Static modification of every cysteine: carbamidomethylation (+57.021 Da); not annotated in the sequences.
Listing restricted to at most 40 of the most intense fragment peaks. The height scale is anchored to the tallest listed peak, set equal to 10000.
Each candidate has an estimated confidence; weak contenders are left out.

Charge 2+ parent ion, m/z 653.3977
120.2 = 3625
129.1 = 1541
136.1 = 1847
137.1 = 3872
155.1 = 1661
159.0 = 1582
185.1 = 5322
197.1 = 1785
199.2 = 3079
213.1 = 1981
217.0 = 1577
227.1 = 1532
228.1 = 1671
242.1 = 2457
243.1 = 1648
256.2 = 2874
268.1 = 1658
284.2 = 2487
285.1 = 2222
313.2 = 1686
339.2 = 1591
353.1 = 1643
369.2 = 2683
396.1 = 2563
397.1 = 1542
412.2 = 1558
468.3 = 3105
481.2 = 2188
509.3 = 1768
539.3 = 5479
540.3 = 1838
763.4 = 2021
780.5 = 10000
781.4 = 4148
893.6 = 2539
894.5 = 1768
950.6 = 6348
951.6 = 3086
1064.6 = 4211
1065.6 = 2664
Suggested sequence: AGLNGLQLAVLAR[Label:13C(6)15N(4)]
Reliability: almost certain
Modifications: a heavy SILAC label on R13; Calculated mass: 1304.7804 Da; Mass error: +0.4 ppm; Cleavages seen: 10 of 12; Protein match: ATPase WRNIP1 (WRNIP1, Q96S55); Protein positions: 442-454
Annotation: y1 at 185.1, y2 at 256.2, y3 at 369.2, y4 at 468.3, y5 at 539.3, y7 at 780.5, y8 at 893.6, y9 at 950.6, y10 at 1064.6, b2 at 129.1, b3 at 242.1, y7-NH3 at 763.4, b4-NH3 at 339.2, b5-NH3 at 396.1, b6-NH3 at 509.3, y5 iso1 at 540.3, y7 iso1 at 781.4, y8 iso1 at 894.5, y9 iso1 at 951.6, y10 iso1 at 1065.6

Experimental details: The biological source of the sample is Homo sapiens. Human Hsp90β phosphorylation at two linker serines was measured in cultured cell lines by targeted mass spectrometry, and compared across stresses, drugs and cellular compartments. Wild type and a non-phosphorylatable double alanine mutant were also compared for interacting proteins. The experiment used Orbitrap Fusion as its mass spectrometer. MS2 resolution: low (0.5 m/z tolerance).